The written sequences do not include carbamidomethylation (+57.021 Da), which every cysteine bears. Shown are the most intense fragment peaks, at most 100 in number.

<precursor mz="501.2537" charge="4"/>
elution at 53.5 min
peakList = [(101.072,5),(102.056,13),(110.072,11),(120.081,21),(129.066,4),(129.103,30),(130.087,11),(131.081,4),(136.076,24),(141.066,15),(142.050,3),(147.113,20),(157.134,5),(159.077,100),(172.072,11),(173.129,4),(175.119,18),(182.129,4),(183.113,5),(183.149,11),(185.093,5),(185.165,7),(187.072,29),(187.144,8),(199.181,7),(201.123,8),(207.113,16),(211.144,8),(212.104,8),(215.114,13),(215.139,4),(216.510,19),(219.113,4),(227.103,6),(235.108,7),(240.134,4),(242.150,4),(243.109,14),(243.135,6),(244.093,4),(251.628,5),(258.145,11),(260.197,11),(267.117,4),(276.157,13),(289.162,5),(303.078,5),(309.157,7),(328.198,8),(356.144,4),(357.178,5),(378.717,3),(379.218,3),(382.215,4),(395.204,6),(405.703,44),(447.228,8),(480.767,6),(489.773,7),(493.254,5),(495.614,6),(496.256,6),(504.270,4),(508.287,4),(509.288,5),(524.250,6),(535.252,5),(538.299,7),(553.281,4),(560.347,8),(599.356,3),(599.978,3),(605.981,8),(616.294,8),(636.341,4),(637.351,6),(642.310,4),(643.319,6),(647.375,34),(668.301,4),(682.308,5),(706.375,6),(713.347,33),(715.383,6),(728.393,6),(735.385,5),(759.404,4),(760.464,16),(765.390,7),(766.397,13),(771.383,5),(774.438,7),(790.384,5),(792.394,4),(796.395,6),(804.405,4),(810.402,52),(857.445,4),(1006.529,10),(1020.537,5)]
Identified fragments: 102.06 is E immonium | 110.07 is H immonium | 129.10 is y1-H2O | 130.09 is y1-NH3 | 147.11 is y1 | 159.08 is a2 | 187.07 is b2 | 244.09 is b3 | 251.63 is y4++ | 258.15 is y2-H2O | 276.16 is y2 | 309.16 is internal-PPN | 356.14 is internal-PEE | 357.18 is y6++ | 405.70 is y7++ | 535.25 is internal-PPNPE | 605.98 is y17+++ | 616.29 is y5 | 706.38 is y13-H2O++ | 713.35 is y6 | 715.38 is y13++ | 792.39 is y7-H2O | 810.40 is y7 | 1020.54 is y9
Call: DAGTLN[+0.9840]HGSKPLPPNPEEK (very likely, 90%)
Mods: deamidation on N6 | Calculated monoisotopic mass: 2000.9803 Da | Bond coverage: 10 of 18 | Protein's organism: Homo sapiens | Precursor neutral mass: 2000.986 Da

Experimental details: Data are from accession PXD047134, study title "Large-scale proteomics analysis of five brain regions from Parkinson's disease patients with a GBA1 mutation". Sample origin: Homo sapiens. Non-targeted proteomics of post-mortem brain tissue from Parkinson's disease patients with a GBA1 mutation, idiopathic Parkinson's disease patients and matched controls. The study asks how protein levels and pathways differ between these groups across five brain regions. The sample: material: brain tissue; clinical group: idiopathic Parkinson's disease. The protein sample was treated with trypsin for digestion. Mass spectrometer Q Exactive HF, fragmentation HCD.